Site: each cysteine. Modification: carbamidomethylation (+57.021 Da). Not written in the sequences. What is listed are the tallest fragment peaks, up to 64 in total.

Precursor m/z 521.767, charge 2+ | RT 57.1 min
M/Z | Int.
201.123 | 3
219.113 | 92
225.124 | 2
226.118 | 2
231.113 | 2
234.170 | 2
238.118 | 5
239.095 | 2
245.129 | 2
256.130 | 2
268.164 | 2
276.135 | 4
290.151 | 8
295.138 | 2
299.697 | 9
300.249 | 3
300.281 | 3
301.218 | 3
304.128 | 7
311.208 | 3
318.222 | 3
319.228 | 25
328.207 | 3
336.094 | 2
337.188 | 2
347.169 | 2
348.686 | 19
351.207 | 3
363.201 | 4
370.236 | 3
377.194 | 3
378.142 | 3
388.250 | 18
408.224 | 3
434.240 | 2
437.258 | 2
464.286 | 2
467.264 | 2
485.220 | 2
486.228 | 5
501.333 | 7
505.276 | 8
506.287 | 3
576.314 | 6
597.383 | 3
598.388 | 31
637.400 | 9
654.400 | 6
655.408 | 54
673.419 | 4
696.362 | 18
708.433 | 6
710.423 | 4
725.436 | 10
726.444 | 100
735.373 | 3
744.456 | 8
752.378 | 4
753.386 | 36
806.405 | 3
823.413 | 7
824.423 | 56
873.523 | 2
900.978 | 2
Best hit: AFAGPLS(+79.97)PAK(+4.03) (prob. 0.99)
Explained intensity: 78%
Protein: Ankyrin repeat and LEM domain-containing protein 2 (ANKLE2, Q86XL3)
Residues: 522-531
Residues whose order the peaks leave open: A1-F2, P5-L6, P8-K10
Matched peaks: 219.113 is b2, 226.118 is int. AGP, 268.164 is int. GPL, 276.135 is int. FAG, 290.151 is b3, 299.697 is y6-H3PO4^2, 301.218 is y3-H2O, 319.228 is y3, 328.207 is y7-H3PO4^2, 336.094 is int. S(+79.97)PA, 347.169 is b4, 348.686 is y6^2, 377.194 is y7^2, 378.142 is int. PLS(+79.97), 388.250 is y4-H3PO4, 437.258 is y9-H3PO4^2, 486.228 is y4, 501.333 is y5-H3PO4, 598.388 is y6-H3PO4, 655.408 is y7-H3PO4, 696.362 is y6, 726.444 is y8-H3PO4, 735.373 is y7-H2O, 753.386 is y7, 806.405 is y8-H2O, 824.423 is y8, 873.523 is y9-H3PO4

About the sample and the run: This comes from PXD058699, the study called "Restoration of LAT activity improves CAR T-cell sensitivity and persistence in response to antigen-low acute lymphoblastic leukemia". Species sampled: Homo sapiens. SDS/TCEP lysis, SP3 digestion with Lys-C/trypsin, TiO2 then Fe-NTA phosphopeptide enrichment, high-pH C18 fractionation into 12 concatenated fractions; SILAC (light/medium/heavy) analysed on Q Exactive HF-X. Experimental condition: strain: Jurkat (CD22BBz CAR clone) co-incubated with NALM6; material: cells; time: 15 min co-incubation; extract: phosphopeptides (TiO2 and Fe-NTA enrichment); fraction: high pH fraction 5. Digestion protease: trypsin. The instrument was Q Exactive HF-X, and the fragmentation method was HCD.